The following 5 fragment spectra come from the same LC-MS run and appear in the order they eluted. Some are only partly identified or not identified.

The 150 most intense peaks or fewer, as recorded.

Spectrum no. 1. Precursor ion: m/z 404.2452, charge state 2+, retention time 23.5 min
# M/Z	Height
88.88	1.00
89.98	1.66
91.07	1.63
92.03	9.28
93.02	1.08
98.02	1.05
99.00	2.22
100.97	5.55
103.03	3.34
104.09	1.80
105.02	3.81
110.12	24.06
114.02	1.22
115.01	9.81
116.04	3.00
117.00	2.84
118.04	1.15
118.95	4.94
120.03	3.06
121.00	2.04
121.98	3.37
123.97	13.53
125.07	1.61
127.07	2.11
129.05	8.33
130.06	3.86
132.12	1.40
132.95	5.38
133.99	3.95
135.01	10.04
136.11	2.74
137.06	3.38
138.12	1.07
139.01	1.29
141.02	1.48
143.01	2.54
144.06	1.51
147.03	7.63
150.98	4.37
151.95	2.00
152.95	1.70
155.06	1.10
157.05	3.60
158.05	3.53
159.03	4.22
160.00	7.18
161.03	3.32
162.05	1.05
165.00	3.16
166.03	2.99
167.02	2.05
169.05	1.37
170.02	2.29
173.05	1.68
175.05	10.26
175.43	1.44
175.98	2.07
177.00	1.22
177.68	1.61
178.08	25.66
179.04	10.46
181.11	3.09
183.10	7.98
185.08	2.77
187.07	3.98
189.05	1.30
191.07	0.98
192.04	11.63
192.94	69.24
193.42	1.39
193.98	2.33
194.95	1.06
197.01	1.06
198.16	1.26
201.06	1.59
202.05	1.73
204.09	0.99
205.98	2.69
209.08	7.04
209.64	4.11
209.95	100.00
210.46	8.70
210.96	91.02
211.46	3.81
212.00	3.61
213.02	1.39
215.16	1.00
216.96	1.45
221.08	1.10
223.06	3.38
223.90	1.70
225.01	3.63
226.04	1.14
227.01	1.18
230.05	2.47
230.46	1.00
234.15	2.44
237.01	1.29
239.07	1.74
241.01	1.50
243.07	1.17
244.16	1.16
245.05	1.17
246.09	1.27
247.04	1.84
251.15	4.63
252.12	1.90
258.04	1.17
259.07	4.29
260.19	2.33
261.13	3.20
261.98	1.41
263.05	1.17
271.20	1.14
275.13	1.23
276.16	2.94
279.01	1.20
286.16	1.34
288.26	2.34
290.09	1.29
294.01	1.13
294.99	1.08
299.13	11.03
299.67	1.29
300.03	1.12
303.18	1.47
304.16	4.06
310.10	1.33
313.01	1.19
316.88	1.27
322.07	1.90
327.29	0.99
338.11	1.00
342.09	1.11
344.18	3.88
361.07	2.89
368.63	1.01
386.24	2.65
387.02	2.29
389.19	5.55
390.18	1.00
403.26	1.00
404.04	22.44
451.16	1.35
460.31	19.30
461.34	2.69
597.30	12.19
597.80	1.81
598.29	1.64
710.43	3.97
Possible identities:
#1 PLHALTR (99%)
Molecular formula: C36H62N12O9
Precursor neutral mass: 806.476 Da
Labelled peaks: 175.05 -> y1, 276.16 -> y2, 389.19 -> y3, 460.31 -> y4, 597.30 -> y5, 299.13 -> y5++, 710.43 -> y6, 209.95 -> b4++, 157.05 -> y1-H2O, 259.07 -> y2-NH3, 183.10 -> a2, 110.12 -> imm(H), 390.18 -> y3 isotope, 461.34 -> y4 isotope

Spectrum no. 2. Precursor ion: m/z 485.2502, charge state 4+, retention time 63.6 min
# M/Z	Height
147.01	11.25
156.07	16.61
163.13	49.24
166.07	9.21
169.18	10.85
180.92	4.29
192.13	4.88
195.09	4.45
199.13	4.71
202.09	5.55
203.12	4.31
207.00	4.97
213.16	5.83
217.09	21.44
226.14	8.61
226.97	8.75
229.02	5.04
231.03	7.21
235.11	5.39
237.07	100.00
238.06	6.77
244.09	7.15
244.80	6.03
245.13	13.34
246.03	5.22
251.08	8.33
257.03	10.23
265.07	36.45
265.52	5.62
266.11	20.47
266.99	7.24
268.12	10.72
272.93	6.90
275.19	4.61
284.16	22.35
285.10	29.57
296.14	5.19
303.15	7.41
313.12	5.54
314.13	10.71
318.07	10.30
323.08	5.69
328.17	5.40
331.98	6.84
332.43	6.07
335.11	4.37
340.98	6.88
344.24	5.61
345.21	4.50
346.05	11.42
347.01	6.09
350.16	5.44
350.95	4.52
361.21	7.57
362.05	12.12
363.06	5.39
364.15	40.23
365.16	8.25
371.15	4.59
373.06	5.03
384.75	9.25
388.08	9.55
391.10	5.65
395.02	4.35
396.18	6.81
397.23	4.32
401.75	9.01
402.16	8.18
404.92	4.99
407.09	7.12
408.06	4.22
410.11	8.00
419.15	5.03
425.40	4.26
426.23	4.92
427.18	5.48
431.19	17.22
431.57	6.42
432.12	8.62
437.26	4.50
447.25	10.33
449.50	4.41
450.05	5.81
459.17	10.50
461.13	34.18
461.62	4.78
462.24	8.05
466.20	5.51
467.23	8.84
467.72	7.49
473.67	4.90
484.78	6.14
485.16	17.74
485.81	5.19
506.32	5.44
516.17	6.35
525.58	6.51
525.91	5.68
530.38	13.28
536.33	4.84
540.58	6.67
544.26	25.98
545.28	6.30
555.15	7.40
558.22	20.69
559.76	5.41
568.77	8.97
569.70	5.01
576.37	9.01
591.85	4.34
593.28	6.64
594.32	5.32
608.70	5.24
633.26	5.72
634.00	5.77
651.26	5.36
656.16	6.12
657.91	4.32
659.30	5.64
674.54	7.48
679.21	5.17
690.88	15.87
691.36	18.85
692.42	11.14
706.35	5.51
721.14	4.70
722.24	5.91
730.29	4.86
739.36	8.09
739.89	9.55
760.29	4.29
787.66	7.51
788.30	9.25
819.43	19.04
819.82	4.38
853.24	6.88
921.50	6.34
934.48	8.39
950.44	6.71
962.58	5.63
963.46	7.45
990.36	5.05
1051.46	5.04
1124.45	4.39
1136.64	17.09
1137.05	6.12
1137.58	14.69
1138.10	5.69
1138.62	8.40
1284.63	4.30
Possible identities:
#1 TYVPPPFSDDKFIFHK (99%)
Molecular formula: C95H132N20O24
Precursor neutral mass: 1936.972 Da
Labelled peaks: 147.01 -> y1, 284.16 -> y2, 431.19 -> y3, 544.26 -> y4, 691.36 -> y5, 819.43 -> y6, 934.48 -> y7, 1136.64 -> y9, 568.77 -> y9++, 690.88 -> y11++, 739.36 -> y12++, 788.30 -> y13++, 265.07 -> b2, 364.15 -> b3, 558.22 -> b5, 237.07 -> a2, 346.05 -> b3-H2O or y5++, 461.13 -> b4 or y11+++, 365.16 -> b3 isotope, 545.28 -> y4 isotope, 692.42 -> y5 isotope

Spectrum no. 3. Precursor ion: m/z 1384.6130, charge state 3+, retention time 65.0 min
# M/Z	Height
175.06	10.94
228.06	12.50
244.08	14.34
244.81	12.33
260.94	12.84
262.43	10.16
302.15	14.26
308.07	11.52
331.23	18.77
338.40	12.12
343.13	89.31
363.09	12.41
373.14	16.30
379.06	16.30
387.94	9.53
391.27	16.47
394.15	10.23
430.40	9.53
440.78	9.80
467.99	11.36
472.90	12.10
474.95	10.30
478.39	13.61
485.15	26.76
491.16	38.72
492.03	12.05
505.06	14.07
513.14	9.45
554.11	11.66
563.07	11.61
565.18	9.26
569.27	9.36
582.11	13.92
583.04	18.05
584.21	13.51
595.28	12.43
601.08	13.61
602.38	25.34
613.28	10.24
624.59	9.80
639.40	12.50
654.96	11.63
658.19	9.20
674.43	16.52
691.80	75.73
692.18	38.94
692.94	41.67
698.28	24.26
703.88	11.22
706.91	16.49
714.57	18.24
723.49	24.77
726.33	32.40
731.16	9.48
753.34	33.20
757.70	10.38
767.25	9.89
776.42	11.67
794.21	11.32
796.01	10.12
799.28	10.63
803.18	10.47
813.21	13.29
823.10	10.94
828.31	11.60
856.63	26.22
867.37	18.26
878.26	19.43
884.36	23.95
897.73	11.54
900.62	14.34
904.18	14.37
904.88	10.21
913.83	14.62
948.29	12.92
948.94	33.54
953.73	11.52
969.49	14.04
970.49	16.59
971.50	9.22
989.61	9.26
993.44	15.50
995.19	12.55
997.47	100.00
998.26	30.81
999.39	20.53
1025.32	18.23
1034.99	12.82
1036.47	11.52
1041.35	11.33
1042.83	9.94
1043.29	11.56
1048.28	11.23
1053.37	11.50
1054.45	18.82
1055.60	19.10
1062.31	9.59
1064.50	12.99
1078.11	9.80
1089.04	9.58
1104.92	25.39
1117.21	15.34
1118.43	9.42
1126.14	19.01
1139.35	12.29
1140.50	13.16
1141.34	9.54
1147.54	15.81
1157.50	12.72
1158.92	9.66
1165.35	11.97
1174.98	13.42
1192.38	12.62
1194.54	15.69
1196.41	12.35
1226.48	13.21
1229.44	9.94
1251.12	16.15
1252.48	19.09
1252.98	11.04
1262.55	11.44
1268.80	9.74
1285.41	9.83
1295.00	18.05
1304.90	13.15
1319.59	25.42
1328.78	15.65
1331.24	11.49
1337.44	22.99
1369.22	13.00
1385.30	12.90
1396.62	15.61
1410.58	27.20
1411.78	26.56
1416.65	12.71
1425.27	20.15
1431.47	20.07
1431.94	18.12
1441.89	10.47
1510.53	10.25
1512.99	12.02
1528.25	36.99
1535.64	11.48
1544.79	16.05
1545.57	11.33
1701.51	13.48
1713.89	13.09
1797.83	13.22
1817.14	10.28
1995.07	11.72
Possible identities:
#1 RADPSAQTGIC(+57.02)M(+57.02)AVEGDNC(+57.02)VFDGVIYQSGETFQPSC(+57.02)K (25%)
#2 RADPSAQTGIC(+57.02)MAVEGD(+57.02)NC(+57.02)VFDGVIYQSGETFQPSC(+57.02)K (5%)
#3 other (70%)
Precursor neutral mass: 4150.817 Da
Labelled peaks, assuming the first: 394.15 -> y3, 491.16 -> y4, 867.37 -> y7, 1053.37 -> y9, 1140.50 -> y10, 1431.47 -> y12, 1544.79 -> y13, 1713.89 -> y30++, 228.06 -> b2, 343.13 -> b3, 726.33 -> b7, 884.36 -> b9, 997.47 -> b10, 1157.50 -> b11, 1416.65 -> b13, 698.28 -> a7, 969.49 -> a10, 1226.48 -> b22++ or y21++, 492.03 -> y4 isotope, 1141.34 -> y10 isotope

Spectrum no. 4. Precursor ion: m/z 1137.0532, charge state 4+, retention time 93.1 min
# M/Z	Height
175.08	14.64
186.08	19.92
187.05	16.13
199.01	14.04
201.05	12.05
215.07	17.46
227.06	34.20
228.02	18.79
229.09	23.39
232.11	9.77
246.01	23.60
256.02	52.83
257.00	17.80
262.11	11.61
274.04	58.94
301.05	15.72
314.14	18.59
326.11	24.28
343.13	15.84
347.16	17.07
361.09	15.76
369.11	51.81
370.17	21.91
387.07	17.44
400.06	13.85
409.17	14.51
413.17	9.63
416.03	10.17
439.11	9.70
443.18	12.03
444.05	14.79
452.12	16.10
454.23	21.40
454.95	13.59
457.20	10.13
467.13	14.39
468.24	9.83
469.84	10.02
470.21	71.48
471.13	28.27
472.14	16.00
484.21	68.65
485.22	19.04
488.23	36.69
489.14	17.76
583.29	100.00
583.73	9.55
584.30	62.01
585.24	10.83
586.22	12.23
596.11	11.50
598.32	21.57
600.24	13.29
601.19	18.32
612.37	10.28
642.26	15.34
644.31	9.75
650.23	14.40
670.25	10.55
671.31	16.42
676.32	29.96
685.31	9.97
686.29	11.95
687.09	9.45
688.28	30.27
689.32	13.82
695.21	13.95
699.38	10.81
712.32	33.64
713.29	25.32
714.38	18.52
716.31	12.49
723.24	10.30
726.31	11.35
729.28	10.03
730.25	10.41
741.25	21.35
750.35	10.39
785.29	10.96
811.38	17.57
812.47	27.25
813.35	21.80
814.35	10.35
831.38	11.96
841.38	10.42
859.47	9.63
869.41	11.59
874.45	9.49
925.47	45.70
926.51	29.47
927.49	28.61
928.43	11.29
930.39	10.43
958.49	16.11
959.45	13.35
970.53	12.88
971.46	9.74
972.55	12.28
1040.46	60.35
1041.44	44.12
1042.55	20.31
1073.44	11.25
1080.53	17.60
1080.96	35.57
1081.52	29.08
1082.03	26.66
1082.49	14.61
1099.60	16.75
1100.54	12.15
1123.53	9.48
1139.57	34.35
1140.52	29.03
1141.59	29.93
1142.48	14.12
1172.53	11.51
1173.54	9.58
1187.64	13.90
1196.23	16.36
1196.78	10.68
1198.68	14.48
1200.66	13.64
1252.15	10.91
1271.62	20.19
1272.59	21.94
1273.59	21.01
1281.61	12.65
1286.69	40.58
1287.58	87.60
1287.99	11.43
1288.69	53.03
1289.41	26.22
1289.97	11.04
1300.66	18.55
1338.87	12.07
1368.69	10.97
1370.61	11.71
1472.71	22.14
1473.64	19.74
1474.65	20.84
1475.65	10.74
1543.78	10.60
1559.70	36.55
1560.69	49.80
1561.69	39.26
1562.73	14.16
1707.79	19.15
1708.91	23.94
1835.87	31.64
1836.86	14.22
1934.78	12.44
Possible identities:
#1 (+57.02)-DTLTISGKPEVTC(+57.02)VVVDVGQDDPEVQFSWFVDNVEVHTAR (65%)
#2 D(+57.02)TLTISGKPEVTC(+57.02)VVVDVGQDDPEVQFSWFVDNVEVHTAR (10%)
#3 other (25%)
Precursor neutral mass: 4544.184 Da
Labelled peaks, assuming the first: 175.08 -> y1, 347.16 -> y3, 484.21 -> y4, 583.29 -> y5, 712.32 -> y6, 811.38 -> y7, 925.47 -> y8, 1040.46 -> y9, 1139.57 -> y10, 1286.69 -> y11, 1472.71 -> y12, 1559.70 -> y13, 1080.96 -> y18++, 1287.99 -> y22++, 1543.78 -> y27++, 274.04 -> b2, 387.07 -> b3, 488.23 -> b4, 601.19 -> b5, 688.28 -> b6, 970.53 -> b9, 1099.60 -> b10, 1198.68 -> b11, 229.09 -> y2-NH3, 256.02 -> b2-H2O, 369.11 -> b3-H2O, 470.21 -> b4-H2O, 670.25 -> b6-H2O, 1081.52 -> b10-H2O, 1281.61 -> b12-H2O, 1271.62 -> a12, 246.01 -> y2 or a2, 471.13 -> b4-H2O isotope, 485.22 -> y4 isotope, 689.32 -> b6 isotope, 926.51 -> y8 isotope, 971.46 -> b9 isotope, 1041.44 -> y9 isotope, 1100.54 -> b10 isotope, 1140.52 -> y10 isotope, 1473.64 -> y12 isotope

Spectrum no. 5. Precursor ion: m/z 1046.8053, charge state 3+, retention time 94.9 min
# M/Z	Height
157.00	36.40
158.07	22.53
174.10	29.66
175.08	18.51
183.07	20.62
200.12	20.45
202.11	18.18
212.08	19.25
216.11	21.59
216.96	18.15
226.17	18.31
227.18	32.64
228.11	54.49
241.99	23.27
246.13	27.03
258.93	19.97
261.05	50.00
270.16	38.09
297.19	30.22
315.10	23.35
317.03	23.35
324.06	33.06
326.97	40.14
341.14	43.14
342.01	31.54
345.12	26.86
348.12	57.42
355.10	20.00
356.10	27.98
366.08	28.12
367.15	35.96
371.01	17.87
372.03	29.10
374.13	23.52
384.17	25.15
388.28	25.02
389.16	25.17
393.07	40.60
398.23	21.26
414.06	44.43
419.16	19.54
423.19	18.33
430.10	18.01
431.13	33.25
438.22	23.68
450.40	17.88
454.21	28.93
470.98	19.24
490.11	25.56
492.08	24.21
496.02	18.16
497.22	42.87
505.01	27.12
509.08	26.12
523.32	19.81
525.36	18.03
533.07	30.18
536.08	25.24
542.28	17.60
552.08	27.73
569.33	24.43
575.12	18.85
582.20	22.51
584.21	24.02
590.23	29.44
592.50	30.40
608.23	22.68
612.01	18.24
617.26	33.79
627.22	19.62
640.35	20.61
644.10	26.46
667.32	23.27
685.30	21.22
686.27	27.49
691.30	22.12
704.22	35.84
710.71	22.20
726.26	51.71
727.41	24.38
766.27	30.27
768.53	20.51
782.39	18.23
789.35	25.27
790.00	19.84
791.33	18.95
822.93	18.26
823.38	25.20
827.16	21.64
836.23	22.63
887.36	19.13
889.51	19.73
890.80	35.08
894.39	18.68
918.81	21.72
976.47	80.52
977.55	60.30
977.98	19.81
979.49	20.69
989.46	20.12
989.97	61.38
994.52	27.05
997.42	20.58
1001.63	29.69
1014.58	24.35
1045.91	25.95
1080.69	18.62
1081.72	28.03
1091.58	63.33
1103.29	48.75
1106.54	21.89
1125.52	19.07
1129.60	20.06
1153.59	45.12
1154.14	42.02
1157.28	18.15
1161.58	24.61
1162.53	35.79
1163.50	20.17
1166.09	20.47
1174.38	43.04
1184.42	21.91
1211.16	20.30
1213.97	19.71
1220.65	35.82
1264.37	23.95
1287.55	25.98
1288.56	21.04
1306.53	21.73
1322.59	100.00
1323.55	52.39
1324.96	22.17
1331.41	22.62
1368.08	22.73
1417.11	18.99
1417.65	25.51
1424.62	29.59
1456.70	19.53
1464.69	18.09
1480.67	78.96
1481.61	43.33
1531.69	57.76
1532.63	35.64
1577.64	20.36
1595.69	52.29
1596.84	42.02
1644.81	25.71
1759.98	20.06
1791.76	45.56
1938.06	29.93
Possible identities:
#1 NSGDGC(+57.02)LESQLSVFLDEIC(+57.02)H(+57.02)ETELSNK (55%)
#2 NSGDGC(+57.02)LESQLSVFLDEIC(+57.02)HE(+57.02)TELSNK (15%)
#3 other (30%)
Precursor neutral mass: 3137.394 Da
Labelled peaks, assuming the first: 261.05 -> y2, 348.12 -> y3, 590.23 -> y5, 691.30 -> y6, 1014.58 -> y8, 1174.38 -> y9, 1287.55 -> y10, 1531.69 -> y12, 766.27 -> y12++, 1644.81 -> y13, 822.93 -> y13++, 1791.76 -> y14, 989.46 -> y16++, 1153.59 -> y19++, 202.11 -> b2, 258.93 -> b3, 374.13 -> b4, 431.13 -> b5, 704.22 -> b7, 1161.58 -> b11, 997.42 -> y8-NH3, 241.99 -> b3-NH3, 356.10 -> b4-H2O, 686.27 -> b7-H2O, 174.10 -> a2, 1288.56 -> y10 isotope, 1532.63 -> y12 isotope

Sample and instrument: The sample was digested using trypsin. Peptide fragmentation: HCD. Fragments were measured at unit resolution, so match them within 0.5 m/z.